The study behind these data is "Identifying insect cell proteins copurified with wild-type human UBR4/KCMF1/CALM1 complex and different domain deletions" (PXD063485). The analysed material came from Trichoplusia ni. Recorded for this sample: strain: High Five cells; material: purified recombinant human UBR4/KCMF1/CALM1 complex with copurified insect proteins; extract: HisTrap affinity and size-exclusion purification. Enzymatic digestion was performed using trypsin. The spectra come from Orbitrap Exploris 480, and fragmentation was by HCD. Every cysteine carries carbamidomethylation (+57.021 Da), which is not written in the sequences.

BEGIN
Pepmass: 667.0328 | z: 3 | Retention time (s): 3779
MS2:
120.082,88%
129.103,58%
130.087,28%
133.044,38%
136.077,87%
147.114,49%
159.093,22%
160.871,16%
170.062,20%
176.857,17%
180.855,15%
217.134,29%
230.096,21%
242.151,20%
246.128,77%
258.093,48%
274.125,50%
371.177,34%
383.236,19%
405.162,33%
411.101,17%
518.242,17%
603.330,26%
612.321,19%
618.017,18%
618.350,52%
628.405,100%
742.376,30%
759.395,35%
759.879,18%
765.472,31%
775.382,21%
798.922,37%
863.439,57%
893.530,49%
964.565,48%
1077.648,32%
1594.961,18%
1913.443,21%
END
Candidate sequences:
1. FPCLLQYLAGAHPALTVK [99%]
Mods: only the fixed ones; Precursor error: +0.2 ppm; Explained intensity: 77%; Protein's organism: Trichoplusia ni; Residues the ladder does not order: P2-C3, L5-Q6, G10-A11, P13-V17
Labelled peaks:
- 147.114: y1+ +K
- 628.405: y6+
- 765.472: y7+ +H
- 383.236: y7++
- 893.530: y9+ +GA
- 964.565: y10+ +A
- 1077.648: y11+ +L
- 1594.961: y15+
- 618.017: y17+++ +PC
- 405.162: b3+ +FPC
- 518.242: b4+ +L
- 759.395: b6+ +LQ
- 129.103: y1-H2O+
- 130.087: y1-NH3+
- 742.376: b6-NH3+
- 217.134: a2+
- 230.096: int. PC-CO
- 242.151: int. LQ
- 246.128: int. CL-CO
- 258.093: int. PC
- 274.125: int. CL
- 371.177: int. PCL
- 612.321: int. PCLLQ
- 775.382: int. PCLLQY
- 120.082: Imm-F
- 133.044: Imm-C(cam)
- 136.077: Imm-Y